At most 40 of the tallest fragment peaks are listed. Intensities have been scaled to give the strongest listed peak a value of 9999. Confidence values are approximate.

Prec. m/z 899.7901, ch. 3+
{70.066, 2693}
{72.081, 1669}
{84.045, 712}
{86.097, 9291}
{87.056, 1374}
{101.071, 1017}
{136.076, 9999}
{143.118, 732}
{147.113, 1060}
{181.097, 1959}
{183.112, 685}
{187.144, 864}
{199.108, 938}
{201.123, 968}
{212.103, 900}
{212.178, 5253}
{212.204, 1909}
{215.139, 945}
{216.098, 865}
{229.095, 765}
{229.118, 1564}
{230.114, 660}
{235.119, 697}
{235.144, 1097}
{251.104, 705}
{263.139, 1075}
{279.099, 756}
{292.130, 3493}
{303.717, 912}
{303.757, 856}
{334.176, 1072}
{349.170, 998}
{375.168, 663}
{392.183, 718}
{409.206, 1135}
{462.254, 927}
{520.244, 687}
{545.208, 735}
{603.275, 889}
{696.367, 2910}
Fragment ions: y1 +K at 147.113, y3 +SD at 349.170, y4 +L at 462.254, y6 +PH at 696.367, b2 +LD at 229.118, b3 +Y at 392.183, b4 +Q at 520.244, b5-H2O at 603.275, a2 at 201.123, internal-PT-H2O at 181.097, internal-TI-CO at 187.144, internal-PT at 199.108, internal-QT-H2O at 212.103, internal-TI at 215.139, internal-NN at 229.095, internal-QT at 230.114, internal-PH at 235.119, internal-DY-CO at 251.104, internal-DY at 279.099, internal-YQ at 292.130, imm P at 70.066, imm Q-NH3 at 84.045, imm L/I at 86.097, imm N at 87.056, imm Q at 101.071, imm Y at 136.076
Leading candidate: LDYQTIIMNNNAADPTLLPHLSDK
Estimated probability: 90%
Chemical formula: C118H189N31O39S | Calculated monoisotopic mass: 2696.3480 Da | Bonds covered: 7 of 23 | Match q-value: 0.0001 | Order not fixed by the main ion series: L1-D2, T5-L18, P19-H20, S22-D23

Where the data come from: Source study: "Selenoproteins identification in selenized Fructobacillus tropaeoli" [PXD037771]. Species of origin: Fructobacillus tropaeoli. The sample: strain: CRL 2034; material: cell-free extract; medium: MRSf; time: 24 h growth; extract: size-exclusion chromatography selenium peak fraction, trypsin digest. Proteins were proteolysed with trypsin. Fragmentation: HCD; instrument: Q Exactive HF.